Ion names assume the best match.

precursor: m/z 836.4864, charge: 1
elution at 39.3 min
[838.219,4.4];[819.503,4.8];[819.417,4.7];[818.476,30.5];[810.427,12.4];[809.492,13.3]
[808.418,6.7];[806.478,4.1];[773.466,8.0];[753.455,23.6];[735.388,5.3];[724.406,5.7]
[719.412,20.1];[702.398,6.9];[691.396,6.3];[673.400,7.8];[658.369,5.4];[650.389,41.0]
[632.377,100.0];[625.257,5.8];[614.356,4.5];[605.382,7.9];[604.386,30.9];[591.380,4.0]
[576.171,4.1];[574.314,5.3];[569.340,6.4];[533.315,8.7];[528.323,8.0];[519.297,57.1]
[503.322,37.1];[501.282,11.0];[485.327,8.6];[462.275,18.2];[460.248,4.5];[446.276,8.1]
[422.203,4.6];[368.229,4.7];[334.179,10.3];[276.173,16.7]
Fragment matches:
503.322,y5
650.389,y6 +F
334.179,b3 +SVF
462.275,b4 +K
519.297,b5 +G
632.377,b6 +I
719.412,b7 +S
501.282,b5-H2O
604.386,a6
818.476,prec-H2O
276.173,FK internal
446.276,FKGI internal
605.382,a6 iso1
Best match: SVFKGISV
Reliability: secure
Modified residues: none | Chemical formula: C39H65N9O11 | Theoretical neutral mass: 835.4804 Da | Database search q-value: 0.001 | From protein: HEAT repeat-containing protein 1 (HEATR1, Q9H583) | Taxon: Homo sapiens | Measured neutral mass: 835.479 Da | Residues whose order the peaks leave open: S1-V2

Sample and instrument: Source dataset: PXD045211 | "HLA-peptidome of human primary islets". Species of origin: Homo sapiens. The study asks how interferon-alpha changes the HLA class I peptide repertoire presented by pancreatic beta cells, relevant to type 1 diabetes. This dataset holds the validation arm: HLA-I-bound peptides eluted from untreated primary human islet preparations from two non-diabetic donors, each injected twice. Recorded for this sample: material: pancreatic islets; clinical group: non-diabetic donor; treatment: none (untreated); extract: HLA class I-bound peptides (W6/32 immunoprecipitation). Enzyme: none (no digestion step). The peptides were measured on timsTOF SCP.